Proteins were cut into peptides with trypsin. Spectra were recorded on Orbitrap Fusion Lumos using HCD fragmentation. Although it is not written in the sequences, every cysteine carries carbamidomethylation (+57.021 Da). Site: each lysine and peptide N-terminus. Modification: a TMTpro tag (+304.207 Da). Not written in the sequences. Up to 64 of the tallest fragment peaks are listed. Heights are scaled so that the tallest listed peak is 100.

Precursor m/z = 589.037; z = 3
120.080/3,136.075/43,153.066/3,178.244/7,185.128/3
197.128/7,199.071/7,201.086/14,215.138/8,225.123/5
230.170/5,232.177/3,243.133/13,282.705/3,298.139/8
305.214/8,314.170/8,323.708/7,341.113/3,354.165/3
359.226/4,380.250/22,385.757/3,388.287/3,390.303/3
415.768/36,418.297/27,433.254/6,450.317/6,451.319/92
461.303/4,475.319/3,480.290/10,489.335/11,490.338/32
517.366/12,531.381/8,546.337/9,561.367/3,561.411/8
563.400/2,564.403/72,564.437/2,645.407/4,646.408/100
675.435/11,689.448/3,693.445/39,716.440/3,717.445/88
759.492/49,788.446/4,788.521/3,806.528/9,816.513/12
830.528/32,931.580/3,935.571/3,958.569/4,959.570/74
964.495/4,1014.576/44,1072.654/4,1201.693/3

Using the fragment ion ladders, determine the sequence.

With m/z 589.037 and charge 3+, the precursor has a neutral mass of 1764.089 Da.

Reading from the C-terminal end, the y series starts at water plus a proton (19.018):
y1 451.319: +432.301 = K(+304.21)
y2 564.403: +113.084 = L/I
y3 693.445: +129.042 = E
y4 806.528: +113.083 = L/I
y5 935.571: +129.043 = E
Delta (MH+ - last y): 829.53 = an unread stretch

b series, N-terminal residue first, counted from a proton (1.007):
b1 418.297: +417.290 = L/I with the terminal +304.21
b2 517.366: +99.069 = V
b3 646.408: +129.042 = E
b4 759.492: +113.084 = L/I
b5 830.528: +71.036 = A
b6 959.570: +129.042 = E
b7 1072.654: +113.084 = L/I
b8 1201.693: +129.039 = E
From the last b ion to the whole peptide (MH+, less water): 545.39 = a mass that would fit K(+304.21) + L/I

matched_peptide = LVELAELELK; calculated_mass = 1764.089 Da. The masses do not tell L from I, so that choice is not read from the ladders.

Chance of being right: 99%
Assignments:
451.319: y1 +K
564.403: y2 +L
282.705: y2++
693.445: y3 +E
806.528: y4 +L
935.571: y5 +E
418.297: b1 +L
517.366: b2 +V
646.408: b3 +E
759.492: b4 +L
830.528: b5 +A
959.570: b6 +E
1072.654: b7 +L
1201.693: b8 +E
675.435: y3-H2O
788.521: y4-H2O
390.303: a1
931.580: a6
185.128: internal-LA
201.086: internal-AE
215.138: internal-EL-CO
225.123: internal-EL-H2O
243.133: internal-EL
314.170: internal-ELA
305.214: whole tag